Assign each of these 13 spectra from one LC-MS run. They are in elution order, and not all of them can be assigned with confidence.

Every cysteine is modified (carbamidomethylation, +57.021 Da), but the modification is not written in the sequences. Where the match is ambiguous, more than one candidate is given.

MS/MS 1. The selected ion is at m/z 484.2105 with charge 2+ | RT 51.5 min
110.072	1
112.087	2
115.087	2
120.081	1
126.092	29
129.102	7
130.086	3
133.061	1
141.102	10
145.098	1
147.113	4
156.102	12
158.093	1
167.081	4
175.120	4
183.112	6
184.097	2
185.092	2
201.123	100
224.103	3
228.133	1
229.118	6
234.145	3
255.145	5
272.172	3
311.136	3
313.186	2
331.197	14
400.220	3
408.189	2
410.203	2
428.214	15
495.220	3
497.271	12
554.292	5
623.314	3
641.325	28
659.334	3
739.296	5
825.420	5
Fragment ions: y1 +K 147.113, y2 +S 234.145, y3 +P 331.197, y7 739.296, b2 +DI 229.118, y1-H2O 129.102, y1-NH3 130.086, y3-H2O 313.186, y4-H3PO4 400.220, y5-H3PO4 497.271, y6-H3PO4 554.292, y7-H3PO4 641.325, a2 201.123, internal PS-H2O 167.081, internal PS 185.092
Interpretation: DISGPS[+79.9663]PSK
Confidence: very strong, 98%
Competing matches: none in contention

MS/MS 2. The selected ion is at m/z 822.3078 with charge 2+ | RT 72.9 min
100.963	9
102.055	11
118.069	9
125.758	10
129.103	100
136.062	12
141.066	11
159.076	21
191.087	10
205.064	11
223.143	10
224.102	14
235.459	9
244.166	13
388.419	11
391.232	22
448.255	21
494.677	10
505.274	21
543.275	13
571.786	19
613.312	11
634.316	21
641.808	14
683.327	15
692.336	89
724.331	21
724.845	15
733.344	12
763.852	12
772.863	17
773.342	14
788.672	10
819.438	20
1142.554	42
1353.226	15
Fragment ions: y3 +PFK 391.232, y4 +G 448.255, y5 +G 505.274, y6 +E 634.316, y8 +GK 819.438, b2 +TG 159.076, y1-H2O 129.103, b2-H2O 141.066, immonium E 102.055
Interpretation: TGM[+15.9949]GS[+79.9663]GS[+79.9663]AGKEGGPFK
Confidence: moderate, 70%
Competing matches: T[+79.9663]GM[+15.9949]GSGS[+79.9663]AGKEGGPFK [very weak, 10%]; T[+79.9663]GM[+15.9949]GS[+79.9663]GSAGKEGGPFK [very weak, 10%]
The doubt is over which residue is modified.

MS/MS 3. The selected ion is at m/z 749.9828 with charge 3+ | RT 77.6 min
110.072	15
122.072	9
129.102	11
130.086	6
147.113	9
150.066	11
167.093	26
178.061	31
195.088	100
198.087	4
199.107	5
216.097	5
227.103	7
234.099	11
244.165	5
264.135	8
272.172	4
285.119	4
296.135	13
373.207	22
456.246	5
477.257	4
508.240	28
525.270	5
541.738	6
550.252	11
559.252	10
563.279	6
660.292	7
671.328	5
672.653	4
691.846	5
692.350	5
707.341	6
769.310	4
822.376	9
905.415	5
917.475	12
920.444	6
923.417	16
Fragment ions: y1 +K 147.113, y3 +PE 373.207, b2 +GH 195.088, b3 +T 296.135, y1-H2O 129.102, y1-NH3 130.086, y4-H3PO4 456.246, b11-H3PO4++ 559.252, a2 167.093, internal PT 199.107, internal PE 227.103, immonium H 110.072
Interpretation: GHTDTEGRPPS[+79.9663]PPPTST[+79.9663]PEK
Confidence: weak, 60%
Competing matches: GHTDTEGRPPS[+79.9663]PPPTS[+79.9663]TPEK [very weak, 10%]; GHTDT[+79.9663]EGRPPSPPPTST[+79.9663]PEK [very weak, 5%]
The doubt is over which residue is modified.

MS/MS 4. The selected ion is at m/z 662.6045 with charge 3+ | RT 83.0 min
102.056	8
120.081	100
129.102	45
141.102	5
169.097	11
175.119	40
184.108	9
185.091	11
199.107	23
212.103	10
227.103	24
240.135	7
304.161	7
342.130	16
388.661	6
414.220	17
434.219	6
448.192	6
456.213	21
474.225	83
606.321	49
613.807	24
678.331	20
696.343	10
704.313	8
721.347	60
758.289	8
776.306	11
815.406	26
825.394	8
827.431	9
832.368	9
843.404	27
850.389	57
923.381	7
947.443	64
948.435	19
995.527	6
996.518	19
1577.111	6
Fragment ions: y1 +R 175.119, y2 +E 304.161, y5 +SSK 606.321, y6 +D 721.347, y7 +E 850.389, y8 +P 947.443, y8++ 474.225, y15-H3PO4++ 825.394, internal PE-CO 199.107, internal PE 227.103, internal PED 342.130, immonium E 102.056, immonium F 120.081
Interpretation: AS[+79.9663]SRVS[+79.9663]GSFPEDSSKER
Confidence: very weak, 25%
Competing matches: AS[+79.9663]S[+79.9663]RVSGSFPEDSSKER [very weak, 20%]; AS[+79.9663]SRVSGS[+79.9663]FPEDSSKER [very weak, 20%]; ASS[+79.9663]RVS[+79.9663]GSFPEDSSKER [very weak, 5%]
The doubt is over which residue is modified.

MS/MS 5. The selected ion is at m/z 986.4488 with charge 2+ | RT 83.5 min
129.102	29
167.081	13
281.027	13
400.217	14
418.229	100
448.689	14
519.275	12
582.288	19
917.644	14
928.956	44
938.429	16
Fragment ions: y4 418.229, y5 +T 519.275, y10 938.429, y1-H2O 129.102, y4-H2O 400.217, b6-H3PO4 582.288
Interpretation: KDAPTS[+79.9663]PASVASSSSTPSSK
Confidence: weak, 40%
Competing matches: none in contention

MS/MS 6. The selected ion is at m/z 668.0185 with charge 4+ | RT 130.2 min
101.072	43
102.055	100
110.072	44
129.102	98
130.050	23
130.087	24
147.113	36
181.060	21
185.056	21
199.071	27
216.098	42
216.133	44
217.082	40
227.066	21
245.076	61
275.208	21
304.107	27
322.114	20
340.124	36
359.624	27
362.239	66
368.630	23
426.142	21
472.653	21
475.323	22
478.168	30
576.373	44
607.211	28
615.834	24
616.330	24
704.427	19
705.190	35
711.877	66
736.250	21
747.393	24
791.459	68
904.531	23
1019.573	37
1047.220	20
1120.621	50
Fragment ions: y1 +K 147.113, y2 +K 275.208, y3 +S 362.239, y4 +I 475.323, y5 +T 576.373, y6 +Q 704.427, y7 +S 791.459, y9 +DL 1019.573, y10 +T 1120.621, y13++ +SSQ 711.877, y14++ +A 747.393, b8 1047.220, y1-H2O 129.102, y1-NH3 130.087, y11-H2O++ 615.834, y11-NH3++ 616.330, b2-H3PO4 185.056, b3-H3PO4 322.114, b6-H3PO4 705.190, internal TD-H2O 199.071, internal SQ 216.098, internal SK 216.133, internal TD 217.082, internal ED-H2O 227.066, internal ED 245.076, immonium Q 101.072, immonium E 102.055, immonium H 110.072
Interpretation: DS[+79.9663]HSS[+79.9663]EEDEASSQTDLSQTISKK
Confidence: weak, 40%
Competing matches: DS[+79.9663]HS[+79.9663]SEEDEASSQTDLSQTISKK [very weak, 35%]; DSHS[+79.9663]S[+79.9663]EEDEASSQTDLSQTISKK [very weak, 25%]
The doubt is over which residue is modified.

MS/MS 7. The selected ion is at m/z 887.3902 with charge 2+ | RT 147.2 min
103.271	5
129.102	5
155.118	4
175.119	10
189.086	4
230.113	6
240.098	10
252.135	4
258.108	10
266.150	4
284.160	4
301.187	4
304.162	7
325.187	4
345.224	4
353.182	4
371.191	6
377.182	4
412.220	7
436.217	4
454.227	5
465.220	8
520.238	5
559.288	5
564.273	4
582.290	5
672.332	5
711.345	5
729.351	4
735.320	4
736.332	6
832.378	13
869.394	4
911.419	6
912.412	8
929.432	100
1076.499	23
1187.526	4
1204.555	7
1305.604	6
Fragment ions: y1 +R 175.119, y2 +E 304.162, y4 +SE 520.238, y6 +SQ 735.320, y7 +P 832.378, y8 +P 929.432, y8++ 465.220, y9 +F 1076.499, y10 +Q 1204.555, y11 +T 1305.604, b2 +TS 189.086, y8-H2O 911.419, y8-NH3 912.412, y10-NH3 1187.526, b3-H3PO4 258.108, b4-H3PO4 371.191, internal TQ 230.113, internal TQF 377.182
Interpretation: TSS[+79.9663]LTQFPPSQSEER
Confidence: strong, 90%
Competing matches: none in contention

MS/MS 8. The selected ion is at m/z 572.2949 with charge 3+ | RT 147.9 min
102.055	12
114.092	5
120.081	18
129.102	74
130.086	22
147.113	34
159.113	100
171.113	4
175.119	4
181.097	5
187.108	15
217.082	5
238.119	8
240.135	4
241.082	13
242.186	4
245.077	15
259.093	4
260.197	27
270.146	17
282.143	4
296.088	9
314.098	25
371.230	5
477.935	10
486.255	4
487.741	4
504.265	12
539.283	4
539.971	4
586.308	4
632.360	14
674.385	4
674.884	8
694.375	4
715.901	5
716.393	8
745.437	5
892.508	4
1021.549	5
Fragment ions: y1 +K 147.113, y2 +I 260.197, y4 +DE 504.265, y5 +K 632.360, y6 +L 745.437, y7 +F 892.508, y8 +E 1021.549, y11++ +PTK 674.385, b2 +SV 187.108, y1-H2O 129.102, y1-NH3 130.086, y2-H2O 242.186, y3-H2O 371.230, y4-H2O 486.255, y12-H3PO4++ 715.901, b3-H3PO4 270.146, a2 159.113, internal DE-CO 217.082, internal DE 245.077, internal PTKEFL 716.393, immonium E 102.055, immonium F 120.081
Interpretation: SVT[+79.9663]PTKEFLKDEIK
Confidence: very strong, 98%
Competing matches: none in contention

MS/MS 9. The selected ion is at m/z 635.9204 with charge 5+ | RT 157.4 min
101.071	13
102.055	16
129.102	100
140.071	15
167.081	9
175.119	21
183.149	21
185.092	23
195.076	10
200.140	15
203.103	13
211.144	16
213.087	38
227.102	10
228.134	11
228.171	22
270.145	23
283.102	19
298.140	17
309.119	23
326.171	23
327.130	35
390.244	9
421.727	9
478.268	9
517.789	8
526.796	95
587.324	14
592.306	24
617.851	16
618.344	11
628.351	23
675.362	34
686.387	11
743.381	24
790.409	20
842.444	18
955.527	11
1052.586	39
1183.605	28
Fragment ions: y6 686.387, y11 1183.605, y11++ 592.306, y15++ 790.409, b2 +VK 228.171, y1-H2O 129.102, y13-H2O++ 675.362, b2-NH3 211.144, immonium Q 101.071, immonium E 102.055
Interpretation: VKPPPS[+79.9663]PTTEGPSLQPDLAPEEAAGTQRPK
Confidence: very weak, 35%
Competing matches: VKPPPSPTTEGPS[+79.9663]LQPDLAPEEAAGTQRPK [very weak, 15%]; VKPPPSPTT[+79.9663]EGPSLQPDLAPEEAAGTQRPK [very weak, 5%]
The doubt is over which residue is modified.

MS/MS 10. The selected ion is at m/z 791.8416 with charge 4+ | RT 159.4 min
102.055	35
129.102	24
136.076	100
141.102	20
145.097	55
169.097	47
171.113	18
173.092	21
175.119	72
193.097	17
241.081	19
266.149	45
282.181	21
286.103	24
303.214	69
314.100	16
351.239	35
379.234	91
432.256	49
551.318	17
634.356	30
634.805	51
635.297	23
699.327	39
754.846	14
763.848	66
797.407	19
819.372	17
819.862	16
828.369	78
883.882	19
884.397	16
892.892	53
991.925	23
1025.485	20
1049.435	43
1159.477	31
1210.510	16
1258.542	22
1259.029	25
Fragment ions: y1 +R 175.119, y2 +K 303.214, y3 +E 432.256, y10++ 634.805, y11++ +E 699.327, y12++ +E 763.848, y13++ +E 828.369, y14++ +E 892.892, b2 +TA 173.092, b6 551.318, y12-H2O++ 754.846, y13-H2O++ 819.372, y13-NH3++ 819.862, y14-H2O++ 883.882, y16-H3PO4++ 991.925, y17-H3PO4++ 1049.435, y19-H3PO4++ 1159.477, a2 145.097, internal AP-CO 141.102, internal AP 169.097, internal APP 266.149, internal PAL 282.181, internal PPAL 379.234, immonium E 102.055, immonium Y 136.076
Interpretation: TAPPALPTGYDS[+79.9663]EEEEESRPMSYDEKR
Confidence: very strong, 99%
Competing matches: none in contention

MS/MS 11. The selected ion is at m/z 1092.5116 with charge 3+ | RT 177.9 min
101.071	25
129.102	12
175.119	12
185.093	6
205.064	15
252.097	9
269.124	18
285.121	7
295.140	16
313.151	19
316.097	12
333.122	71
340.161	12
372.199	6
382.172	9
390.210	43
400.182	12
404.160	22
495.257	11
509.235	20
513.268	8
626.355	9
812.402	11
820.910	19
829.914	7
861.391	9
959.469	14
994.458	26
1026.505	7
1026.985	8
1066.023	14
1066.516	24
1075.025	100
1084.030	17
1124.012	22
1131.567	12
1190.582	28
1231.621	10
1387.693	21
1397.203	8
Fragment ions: y1 +R 175.119, y3 +QS 390.210, y9 994.458, y11 +PV 1190.582, y20++ 1124.012, b2 +M[+15.9949]G 205.064, b3 +Q 333.122, b4 +A 404.160, y3-H2O 372.199, y15-H3PO4++ 820.910, y15-NH3++ 861.391, y19-H3PO4++ 1026.505, y20-H3PO4++ 1075.025, y21-H3PO4++ 1131.567, y23-H3PO4++ 1231.621, y26-H3PO4++ 1387.693, b3-CH4SO 269.124, b3-NH3 316.097, b4-CH4SO 340.161, internal PS 185.093, internal PSQ-H2O 295.140, internal PSQ 313.151, internal PSQS 400.182, internal PPAQD 509.235, internal PSQSL 513.268, internal PSQSLL 626.355, immonium Q 101.071
Interpretation: M[+15.9949]GQAPSQSLLPPAQDQPRS[+79.9663]PVPSAFSDQSR
Confidence: strong, 90%
Competing matches: none in contention

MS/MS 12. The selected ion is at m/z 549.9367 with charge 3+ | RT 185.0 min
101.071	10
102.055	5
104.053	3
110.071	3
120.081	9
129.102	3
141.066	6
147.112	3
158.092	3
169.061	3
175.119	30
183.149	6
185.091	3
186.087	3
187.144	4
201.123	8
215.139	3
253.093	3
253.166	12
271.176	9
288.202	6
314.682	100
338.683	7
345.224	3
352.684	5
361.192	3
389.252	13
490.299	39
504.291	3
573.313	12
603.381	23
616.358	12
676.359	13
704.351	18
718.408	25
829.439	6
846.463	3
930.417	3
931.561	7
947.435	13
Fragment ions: y1 +R 175.119, y2 +I 288.202, y3 +T 389.252, y4 +T 490.299, y5 +L 603.381, y6 +D 718.408, y7 +Q 846.463, b4 504.291, y1-NH3 158.092, y2-NH3 271.176, y7-NH3 829.439, b2-NH3 253.166, b5-H3PO4 573.313, b6-H3PO4 704.351, b6-H3PO4++ 352.684, b8-H3PO4 947.435, internal LT-CO 187.144, internal LT 215.139, immonium Q 101.071, immonium M 104.053, immonium F 120.081
Interpretation: LRSFS[+79.9663]MQDLTTIR
Confidence: strong, 95%
Competing matches: none in contention

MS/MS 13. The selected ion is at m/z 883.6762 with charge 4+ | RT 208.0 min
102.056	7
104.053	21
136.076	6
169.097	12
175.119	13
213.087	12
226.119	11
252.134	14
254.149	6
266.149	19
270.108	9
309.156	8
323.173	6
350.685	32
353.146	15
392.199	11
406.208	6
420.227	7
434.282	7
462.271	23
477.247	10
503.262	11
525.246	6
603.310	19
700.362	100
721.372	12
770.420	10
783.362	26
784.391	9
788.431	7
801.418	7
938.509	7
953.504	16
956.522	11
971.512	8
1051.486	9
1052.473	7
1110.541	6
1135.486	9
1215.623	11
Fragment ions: y1 +R 175.119, y5 603.310, y6 +P 700.362, y6++ 350.685, y9 +GLT[+79.9663] 1051.486, b6 525.246, b8 +PV 721.372, b14 1215.623, y7-H3PO4++ 392.199, y9-H3PO4 953.504, y15-H3PO4++ 784.391, internal PA 169.097, internal PD 213.087, internal PAG 226.119, internal PPG 252.134, internal PPA 266.149, internal PDG 270.108, internal APPG 323.173, internal PAPPG 420.227, internal PPAPV 462.271, immonium E 102.056, immonium M 104.053
Interpretation: GAMPPAPVPAGTPAPPGPATMMPDGTLGLT[+79.9663]PPTTER
Confidence: moderate, 75%
Competing matches: GAMPPAPVPAGTPAPPGPATMMPDGT[+79.9663]LGLTPPTTER [very weak, 10%]
The doubt is over which residue is modified.

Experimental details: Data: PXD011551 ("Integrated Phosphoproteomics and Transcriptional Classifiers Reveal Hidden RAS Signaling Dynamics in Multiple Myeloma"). Organism(s): Homo sapiens. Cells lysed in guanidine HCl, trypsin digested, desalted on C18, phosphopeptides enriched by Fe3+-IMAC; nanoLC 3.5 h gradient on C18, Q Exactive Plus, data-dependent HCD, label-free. Conditions of this sample: health: multiple myeloma; strain: MM.1S; extract: phosphopeptide enrichment (Fe3+-IMAC). Protease for the digest: trypsin. The mass spectrometer used was Q Exactive Plus, with HCD as the fragmentation method.